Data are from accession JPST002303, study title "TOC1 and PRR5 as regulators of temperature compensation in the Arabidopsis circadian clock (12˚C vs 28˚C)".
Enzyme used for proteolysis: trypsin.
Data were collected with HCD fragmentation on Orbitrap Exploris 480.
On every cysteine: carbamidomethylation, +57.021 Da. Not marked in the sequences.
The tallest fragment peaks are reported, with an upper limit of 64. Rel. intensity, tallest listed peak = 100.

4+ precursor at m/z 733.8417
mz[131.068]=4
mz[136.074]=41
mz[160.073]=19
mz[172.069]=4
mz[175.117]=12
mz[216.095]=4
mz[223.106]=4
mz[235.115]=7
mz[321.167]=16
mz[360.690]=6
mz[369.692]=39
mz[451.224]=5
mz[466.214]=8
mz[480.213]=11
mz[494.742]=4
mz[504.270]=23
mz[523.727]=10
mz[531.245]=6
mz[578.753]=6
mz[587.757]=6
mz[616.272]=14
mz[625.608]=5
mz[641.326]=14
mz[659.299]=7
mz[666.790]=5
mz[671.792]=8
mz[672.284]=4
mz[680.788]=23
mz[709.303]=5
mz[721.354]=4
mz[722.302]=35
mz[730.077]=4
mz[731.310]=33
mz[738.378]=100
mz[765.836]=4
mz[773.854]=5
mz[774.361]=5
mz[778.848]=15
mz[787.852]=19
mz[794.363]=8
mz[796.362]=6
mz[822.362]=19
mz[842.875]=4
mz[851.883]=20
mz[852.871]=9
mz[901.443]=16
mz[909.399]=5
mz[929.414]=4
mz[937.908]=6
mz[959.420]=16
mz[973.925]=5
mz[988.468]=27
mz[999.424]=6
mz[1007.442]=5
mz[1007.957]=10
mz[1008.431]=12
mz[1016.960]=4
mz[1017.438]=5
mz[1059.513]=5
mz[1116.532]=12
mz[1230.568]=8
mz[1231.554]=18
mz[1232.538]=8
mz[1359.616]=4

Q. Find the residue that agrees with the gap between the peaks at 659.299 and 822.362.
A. The match is tyrosine (Y): gap 163.063, residue mass 163.063.

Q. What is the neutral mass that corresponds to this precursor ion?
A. 2931.338 Da, from (m/z − 1.00728) × 4.

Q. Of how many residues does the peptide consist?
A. The peptide is 26 residues long.

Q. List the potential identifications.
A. SRGTEQYHSQGETLQNGASYPHSLER
Estimated confidence: near certain, 99%

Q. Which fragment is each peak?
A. 136.07 -> Y immonium; 172.07 -> int(NG); 175.12 -> y1; 216.10 -> int(SQ); 235.12 -> int(PH); 321.17 -> y5++; 360.69 -> y6-H2O++; 369.69 -> y6++; 451.22 -> y7++; 480.21 -> b8++; 494.74 -> y8++; 504.27 -> y4; 523.73 -> b9++; 531.25 -> b5; 578.75 -> b10-H2O++; 587.76 -> b10++; 616.27 -> b11++; 641.33 -> y5; 659.30 -> b6; 680.79 -> b12++; 721.35 -> y6-NH3; 722.30 -> b13-H2O++; 731.31 -> b13++; 738.38 -> y6; 778.85 -> b14-H2O++; 787.85 -> b14++; 794.36 -> a7; 822.36 -> b7; 842.88 -> b15-H2O++; 851.88 -> b15++; 901.44 -> y7; 959.42 -> b8; 988.47 -> y8; 1007.44 -> b19-H2O++; 1059.51 -> y9; 1116.53 -> y10; 1230.57 -> y11

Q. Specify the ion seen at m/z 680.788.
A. At m/z 680.788 the ion is b12++, which denotes the first 12 residues (SRGTEQYHSQGE), charge 2+.

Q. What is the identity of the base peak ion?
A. Assignment for m/z 738.378: y6, i.e. the last 6 residues (PHSLER), charge 1+.

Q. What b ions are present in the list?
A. b5, b6, b7, b8, b9, b10, b11, b12, b13, b14 and b15.